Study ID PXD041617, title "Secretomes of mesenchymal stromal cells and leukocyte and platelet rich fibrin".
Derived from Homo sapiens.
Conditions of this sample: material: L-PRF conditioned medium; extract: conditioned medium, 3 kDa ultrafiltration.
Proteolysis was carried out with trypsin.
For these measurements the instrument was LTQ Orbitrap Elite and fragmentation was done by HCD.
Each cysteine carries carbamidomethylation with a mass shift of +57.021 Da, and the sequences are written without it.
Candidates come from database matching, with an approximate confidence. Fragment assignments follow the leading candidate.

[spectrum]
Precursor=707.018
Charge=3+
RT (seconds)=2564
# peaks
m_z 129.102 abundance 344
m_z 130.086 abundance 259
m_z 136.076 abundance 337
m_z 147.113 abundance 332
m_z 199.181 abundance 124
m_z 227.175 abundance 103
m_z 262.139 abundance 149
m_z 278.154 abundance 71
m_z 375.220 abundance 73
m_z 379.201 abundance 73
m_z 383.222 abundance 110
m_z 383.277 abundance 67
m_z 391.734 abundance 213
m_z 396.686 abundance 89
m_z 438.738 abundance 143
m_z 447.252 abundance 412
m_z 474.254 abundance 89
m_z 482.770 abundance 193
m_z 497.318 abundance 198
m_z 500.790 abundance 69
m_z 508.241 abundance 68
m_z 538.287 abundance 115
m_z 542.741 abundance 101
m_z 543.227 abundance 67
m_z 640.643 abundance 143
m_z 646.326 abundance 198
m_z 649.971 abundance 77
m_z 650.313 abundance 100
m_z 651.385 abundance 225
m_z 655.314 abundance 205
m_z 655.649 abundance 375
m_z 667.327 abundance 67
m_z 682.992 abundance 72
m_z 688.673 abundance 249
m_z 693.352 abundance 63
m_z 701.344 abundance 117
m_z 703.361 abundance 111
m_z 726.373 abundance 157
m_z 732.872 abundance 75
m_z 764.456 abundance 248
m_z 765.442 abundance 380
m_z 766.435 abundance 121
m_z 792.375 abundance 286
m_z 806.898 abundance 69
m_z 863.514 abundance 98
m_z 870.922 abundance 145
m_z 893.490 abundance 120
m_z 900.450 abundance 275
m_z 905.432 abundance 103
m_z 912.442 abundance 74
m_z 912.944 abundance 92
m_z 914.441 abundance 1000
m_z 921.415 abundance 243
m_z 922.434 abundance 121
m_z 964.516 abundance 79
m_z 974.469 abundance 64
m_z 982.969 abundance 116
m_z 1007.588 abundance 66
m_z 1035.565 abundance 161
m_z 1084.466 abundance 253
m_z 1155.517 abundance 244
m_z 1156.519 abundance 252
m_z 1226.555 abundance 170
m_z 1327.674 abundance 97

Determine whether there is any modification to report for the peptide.
Negative.

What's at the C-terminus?
Lysine (K).

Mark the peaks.
y1 +K at 147.113; y2 +M at 278.154; y3 +T at 379.201; y4 +E at 508.241; y5 +F at 655.314; y6 +H at 792.375; y6++ at 396.686; y7 +E at 921.415; y8 +Y at 1084.466; y8++ at 542.741; y9 +A at 1155.517; y10 +A at 1226.555; b2 +LL at 227.175; b3 +R at 383.277; b4 +N at 497.318; b6 +PG at 651.385; b7 +N at 765.442; b7++ at 383.222; b8 +Q at 893.490; b8++ at 447.252; b9 +A at 964.516; b9++ at 482.770; b10 +A at 1035.565; b12 +YE at 1327.674; b13++ +H at 732.872; b15++ +FE at 870.922; y1-H2O at 129.102; y1-NH3 at 130.086; b8-NH3++ at 438.738; b9-NH3++ at 474.254; b16-H2O++ at 912.442; b16-NH3++ at 912.944; a2 at 199.181; precursor-NH3+++ at 701.344; Imm-Y at 136.076; y9 M+1 at 1156.519

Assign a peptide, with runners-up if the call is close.
LLRNPGNQAAYEHFETMK (99%)

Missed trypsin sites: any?
1 altogether: after R3.